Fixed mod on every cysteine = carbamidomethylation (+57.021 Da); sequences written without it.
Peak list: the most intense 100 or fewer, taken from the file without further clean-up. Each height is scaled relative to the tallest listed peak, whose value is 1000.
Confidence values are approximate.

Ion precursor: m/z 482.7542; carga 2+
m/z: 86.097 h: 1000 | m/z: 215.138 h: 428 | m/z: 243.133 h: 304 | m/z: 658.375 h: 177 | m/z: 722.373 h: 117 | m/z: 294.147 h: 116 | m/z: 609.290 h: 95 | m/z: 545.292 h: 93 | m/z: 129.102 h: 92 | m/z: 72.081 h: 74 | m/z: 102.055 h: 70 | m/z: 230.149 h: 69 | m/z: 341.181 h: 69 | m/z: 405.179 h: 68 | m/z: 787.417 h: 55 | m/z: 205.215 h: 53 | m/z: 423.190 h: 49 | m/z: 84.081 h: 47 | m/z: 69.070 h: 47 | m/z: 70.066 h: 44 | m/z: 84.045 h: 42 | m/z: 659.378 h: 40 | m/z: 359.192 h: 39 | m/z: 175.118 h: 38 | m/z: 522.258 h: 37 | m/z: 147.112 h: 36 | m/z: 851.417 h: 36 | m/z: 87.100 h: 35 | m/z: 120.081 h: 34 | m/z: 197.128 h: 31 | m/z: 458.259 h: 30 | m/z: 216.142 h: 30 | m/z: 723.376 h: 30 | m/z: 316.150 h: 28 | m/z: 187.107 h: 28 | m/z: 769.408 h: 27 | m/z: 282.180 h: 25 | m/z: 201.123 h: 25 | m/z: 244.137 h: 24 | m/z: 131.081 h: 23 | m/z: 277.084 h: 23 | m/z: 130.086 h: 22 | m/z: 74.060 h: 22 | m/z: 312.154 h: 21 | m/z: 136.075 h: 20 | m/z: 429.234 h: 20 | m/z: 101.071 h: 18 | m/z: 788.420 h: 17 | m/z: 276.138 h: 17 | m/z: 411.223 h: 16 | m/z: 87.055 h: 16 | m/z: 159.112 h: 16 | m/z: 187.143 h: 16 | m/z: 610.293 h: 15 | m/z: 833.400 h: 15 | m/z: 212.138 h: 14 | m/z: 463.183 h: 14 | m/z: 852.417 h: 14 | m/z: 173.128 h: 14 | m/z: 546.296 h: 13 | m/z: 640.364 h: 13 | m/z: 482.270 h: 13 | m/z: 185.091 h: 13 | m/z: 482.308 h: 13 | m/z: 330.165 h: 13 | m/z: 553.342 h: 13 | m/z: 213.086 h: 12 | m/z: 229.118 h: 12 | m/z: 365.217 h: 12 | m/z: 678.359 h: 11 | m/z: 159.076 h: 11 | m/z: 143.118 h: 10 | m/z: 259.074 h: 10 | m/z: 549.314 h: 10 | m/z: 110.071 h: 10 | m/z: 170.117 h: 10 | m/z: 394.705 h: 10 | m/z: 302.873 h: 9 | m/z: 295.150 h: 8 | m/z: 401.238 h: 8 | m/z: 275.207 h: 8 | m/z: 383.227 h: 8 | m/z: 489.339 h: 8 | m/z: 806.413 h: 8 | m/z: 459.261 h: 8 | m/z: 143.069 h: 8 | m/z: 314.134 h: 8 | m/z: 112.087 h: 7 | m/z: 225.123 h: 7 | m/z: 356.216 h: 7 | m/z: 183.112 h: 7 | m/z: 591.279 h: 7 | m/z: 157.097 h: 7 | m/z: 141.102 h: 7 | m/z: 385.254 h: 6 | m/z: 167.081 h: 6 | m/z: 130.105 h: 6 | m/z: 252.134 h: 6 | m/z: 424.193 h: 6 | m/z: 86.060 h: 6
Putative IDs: {"IELSVEM(ox)K": 0.99}
Modified residues: oxidation on M7 | Theoretical neutral mass: 963.4947 Da | Share of listed intensity explained: 82% | Protein match: Titin (Ttn, A2ASS6) | Residues: 21084-21091 | Protein's organism: Mus musculus | Observed mass: 963.494 Da | Residues whose order the peaks leave open: none
Assigned peaks: 147.112 [y1], 294.147 [y2], 423.190 [y3], 522.258 [y4], 609.290 [y5], 722.373 [y6], 851.417 [y7], 243.133 [b2], 356.216 [b3], 129.102 [y1-H2O], 130.086 [y1-NH3], 230.149 [y2-CH4SO], 276.138 [y2-H2O], 359.192 [y3-CH4SO], 405.179 [y3-H2O], 458.259 [y4-CH4SO], 545.292 [y5-CH4SO], 591.279 [y5-H2O], 658.375 [y6-CH4SO], 787.417 [y7-CH4SO], 833.400 [y7-H2O], 225.123 [b2-H2O], 215.138 [a2], 159.112 [internal SV-CO], 173.128 [internal LS-CO], 183.112 [internal LS-H2O], 187.107 [internal SV], 201.123 [internal LS], 229.118 [internal VE], 259.074 [internal EM(ox)-H2O], 277.084 [internal EM(ox)], 312.154 [internal ELS-H2O], 316.150 [internal SVE], 330.165 [internal ELS], 429.234 [internal ELSV], 463.183 [internal SVEM(ox)], 72.081 [Imm-V], 84.045 [Imm-E-H2O], 84.081 [Imm-K-NH3], 86.097 [Imm-L/I], 102.055 [Imm-E], 87.100 [Imm-L/I 13C], 130.105 [y1-H2O 13C], 216.142 [a2 13C], 244.137 [b2 13C], 295.150 [y2 13C], 424.193 [y3 13C], 459.261 [y4-CH4SO 13C], 546.296 [y5-CH4SO 13C], 610.293 [y5 13C], 659.378 [y6-CH4SO 13C], 723.376 [y6 13C], 788.420 [y7-CH4SO 13C], 852.417 [y7 13C]

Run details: organism=Mus musculus. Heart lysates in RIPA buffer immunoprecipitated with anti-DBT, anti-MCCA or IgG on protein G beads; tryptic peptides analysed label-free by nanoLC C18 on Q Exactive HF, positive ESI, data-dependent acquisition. The sample: treatment: anti-MCCA antibody pull-down. The protease used was trypsin. The fragmentation method was HCD.